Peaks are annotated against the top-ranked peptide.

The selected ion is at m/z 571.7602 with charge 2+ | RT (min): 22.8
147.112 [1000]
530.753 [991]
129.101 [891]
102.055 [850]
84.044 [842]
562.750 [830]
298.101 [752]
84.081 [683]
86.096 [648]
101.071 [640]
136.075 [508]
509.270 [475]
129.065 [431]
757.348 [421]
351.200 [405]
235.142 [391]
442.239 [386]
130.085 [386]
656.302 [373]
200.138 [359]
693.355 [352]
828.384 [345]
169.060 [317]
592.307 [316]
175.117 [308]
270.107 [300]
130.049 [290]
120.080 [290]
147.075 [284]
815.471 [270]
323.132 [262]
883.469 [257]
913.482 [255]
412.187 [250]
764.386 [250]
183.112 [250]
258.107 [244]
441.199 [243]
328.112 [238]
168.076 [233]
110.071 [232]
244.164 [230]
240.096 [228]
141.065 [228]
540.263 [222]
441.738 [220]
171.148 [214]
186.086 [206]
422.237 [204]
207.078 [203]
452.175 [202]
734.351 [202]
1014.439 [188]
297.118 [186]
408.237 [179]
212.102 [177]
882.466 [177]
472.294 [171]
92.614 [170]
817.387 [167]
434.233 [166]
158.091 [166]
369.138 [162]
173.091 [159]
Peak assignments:
147.112,y1
351.200,y3
422.237,y4
509.270,y5
656.302,y6
757.348,y7
828.384,y8
186.086,b2
129.101,y1-H2O
130.085,y1-NH3
592.307,y6-CH4SO
693.355,y7-CH4SO
764.386,y8-CH4SO
168.076,b2-H2O
169.060,b2-NH3
297.118,b3-H2O
298.101,b3-NH3
369.138,b4-NH3
101.071,a1
158.091,a2
562.750,prec-H2O 2+
240.096,internal-GEA-H2O
258.107,internal-GEA
84.044,Imm-E-H2O
84.081,Imm-K-NH3
102.055,Imm-E
120.080,Imm-F
Putative peptide: QGEATM(ox)SAGFK
Confidence in the match: 99%
PTMs: oxidation on M6 | Formula: C47H75N13O18S | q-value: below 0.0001 | Species: Sparus aurata

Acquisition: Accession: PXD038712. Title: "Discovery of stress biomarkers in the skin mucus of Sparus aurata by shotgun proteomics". Sample origin: Sparus aurata. Conditions of this sample: material: skin mucus; treatment: hypoxia. The enzyme used for digestion was trypsin. These spectra were measured on Q Exactive.